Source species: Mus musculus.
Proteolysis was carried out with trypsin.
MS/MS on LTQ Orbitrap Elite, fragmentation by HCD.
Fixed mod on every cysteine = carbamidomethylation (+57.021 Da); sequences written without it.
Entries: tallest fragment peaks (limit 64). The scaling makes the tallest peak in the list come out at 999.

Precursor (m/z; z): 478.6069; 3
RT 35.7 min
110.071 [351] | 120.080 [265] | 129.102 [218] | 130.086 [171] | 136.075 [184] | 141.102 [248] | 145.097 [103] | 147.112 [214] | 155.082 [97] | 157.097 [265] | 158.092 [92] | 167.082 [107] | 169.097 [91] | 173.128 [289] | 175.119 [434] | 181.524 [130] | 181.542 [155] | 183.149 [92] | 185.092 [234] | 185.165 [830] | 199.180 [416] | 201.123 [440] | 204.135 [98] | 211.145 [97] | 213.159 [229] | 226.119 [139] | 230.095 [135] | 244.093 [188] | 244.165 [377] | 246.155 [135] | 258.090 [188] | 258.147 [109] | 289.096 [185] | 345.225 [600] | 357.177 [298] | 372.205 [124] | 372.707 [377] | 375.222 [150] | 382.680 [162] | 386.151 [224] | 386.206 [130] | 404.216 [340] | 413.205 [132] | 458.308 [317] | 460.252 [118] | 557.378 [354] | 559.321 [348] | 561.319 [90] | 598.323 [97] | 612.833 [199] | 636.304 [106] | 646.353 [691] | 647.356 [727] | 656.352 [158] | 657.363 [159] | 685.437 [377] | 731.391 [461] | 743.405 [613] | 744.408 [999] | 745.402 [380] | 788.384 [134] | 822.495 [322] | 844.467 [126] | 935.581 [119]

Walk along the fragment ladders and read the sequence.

Precursor record: m/z 478.6069 | charge 3+ | neutral mass 1432.799 Da.

y series, C-terminal end first, starting from the mass of water plus a proton (19.018):
y1 175.119: +156.101 = R
y2 246.155: +71.036 = A
y3 345.225: +99.070 = V
y4 458.308: +113.083 = L/I
y5 557.378: +99.070 = V
y6 685.437: +128.059 = Q
y7 822.495: +137.058 = H
y8 935.581: +113.086 = L/I
MH+ minus the last y ion: 498.23 = a gap that this step does not resolve

Putting the steps together: [gap 498.23]LHQVLVAR. This is not a full sequence. Leu and Ile weigh the same, so both are written L.

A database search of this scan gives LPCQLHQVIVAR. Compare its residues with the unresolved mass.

498.23 = LPC(cam)Q (calculated 498.226)
Peptide mass: 1432.797 Da (calculated).

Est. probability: 0.99
Annotated peaks:
mz,ion
110.071,H immonium
158.092,y1-NH3
175.119,y1
183.149,a2
211.145,b2
246.155,y2
345.225,y3
458.308,y4
557.378,y5
685.437,y6
822.495,y7
935.581,y8